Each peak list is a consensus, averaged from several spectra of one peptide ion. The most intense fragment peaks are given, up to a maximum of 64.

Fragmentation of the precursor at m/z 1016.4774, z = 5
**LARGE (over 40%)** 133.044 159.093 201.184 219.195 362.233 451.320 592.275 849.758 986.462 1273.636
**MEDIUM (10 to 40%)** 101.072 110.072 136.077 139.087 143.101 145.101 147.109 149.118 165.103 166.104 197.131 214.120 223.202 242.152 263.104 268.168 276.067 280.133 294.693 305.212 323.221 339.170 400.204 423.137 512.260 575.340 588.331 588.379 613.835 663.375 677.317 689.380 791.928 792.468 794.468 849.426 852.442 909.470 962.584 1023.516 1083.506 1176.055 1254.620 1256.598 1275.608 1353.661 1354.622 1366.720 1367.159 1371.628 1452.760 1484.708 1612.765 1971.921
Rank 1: [+304.2054]-GPETYGNC[+57.0215]STLQFC[+57.0215]DVGGVWPVAIGHPC[+57.0215]YGC[+57.0215]NEEGIGFHK[+304.2054]
Probability correct: 90%
Also possible: nothing close
Mods: an iTRAQ 8-plex tag on the N-terminus, carbamidomethylation on C8, carbamidomethylation on C14, carbamidomethylation on C28, carbamidomethylation on C31 and an iTRAQ 8-plex tag on K40; Matched intensity: 61%; Cleavages seen: 16 of 39; Protein: Hydrogenase-2 small chain (hybO, P69741); Protein positions: 265-304; Organism: Escherichia coli
Interpreted peaks:
ion	m/z
immonium Q	101.072
immonium H	110.072
immonium C(cam)	133.044
immonium Y	136.077
immonium W	159.093
int. PV	197.131
int. VGG	214.120
int. LQ	242.152
int. PVA	268.168
int. C[+57.0215]D	276.067
y2++	294.693
tag ion	305.212
b1+	362.233
int. GGVW	400.204
int. FC[+57.0215]D	423.137
y1+	451.320
int. PVAIGH	575.340
b3+	588.331
y2+	588.379
b4+	689.380
y4+	792.468
y20+++	849.426
y20+++ 13C	849.758
b5+	852.442
b6+	909.470
y6+	962.584
y14++	986.462
b7+	1023.516
y16++	1083.506
y20++	1273.636
b10-NH3+	1354.622
b10+	1371.628
b11+	1484.708
b12+	1612.765
y14+	1971.921

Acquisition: The biological source of the sample is Escherichia coli. Fragmentation method: HCD.